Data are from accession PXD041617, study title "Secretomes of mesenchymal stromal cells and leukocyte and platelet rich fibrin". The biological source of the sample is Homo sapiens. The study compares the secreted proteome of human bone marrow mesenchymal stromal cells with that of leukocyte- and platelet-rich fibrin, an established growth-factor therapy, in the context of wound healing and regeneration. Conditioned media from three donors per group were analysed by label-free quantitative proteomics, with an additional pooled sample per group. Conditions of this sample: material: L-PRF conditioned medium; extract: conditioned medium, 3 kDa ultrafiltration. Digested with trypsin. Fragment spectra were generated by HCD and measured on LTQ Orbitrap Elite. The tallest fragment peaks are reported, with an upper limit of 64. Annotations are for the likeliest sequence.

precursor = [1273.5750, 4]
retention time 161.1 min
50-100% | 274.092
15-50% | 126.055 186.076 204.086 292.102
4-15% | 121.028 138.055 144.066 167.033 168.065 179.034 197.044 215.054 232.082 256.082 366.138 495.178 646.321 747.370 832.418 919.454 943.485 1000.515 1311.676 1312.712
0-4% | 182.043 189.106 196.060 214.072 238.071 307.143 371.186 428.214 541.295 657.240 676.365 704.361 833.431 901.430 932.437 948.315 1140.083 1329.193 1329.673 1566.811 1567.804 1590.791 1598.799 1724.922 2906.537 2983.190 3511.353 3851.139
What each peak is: [(307.143, "y2"), (646.321, "y5"), (747.370, "y6"), (943.485, "y8"), (1000.515, "y9"), (1311.676, "y12"), (1566.811, "y15"), (428.214, "b4"), (541.295, "b5"), (704.361, "b6"), (832.418, "b8"), (919.454, "b9"), (901.430, "b9-18"), (676.365, "a6"), (138.055, "HexNAc fragment"), (144.066, "HexNAc fragment"), (168.065, "HexNAc-2H2O"), (186.076, "HexNAc-H2O"), (204.086, "HexNAc"), (274.092, "NeuAc-H2O"), (292.102, "NeuAc"), (366.138, "HexHexNAc"), (657.240, "HexHexNAcNeuAc"), (1598.799, "Y0^2+"), (1567.804, "y15 isotope")]
Likeliest peptide: GIQELYGASPDIDLGTGPTPTLGPVTPEIC(+57.02)K plus O-linked sugar of composition HexNAc2Hex2NeuAc4 (+1894.646 Da), site not determined
Confidence in the match: 90%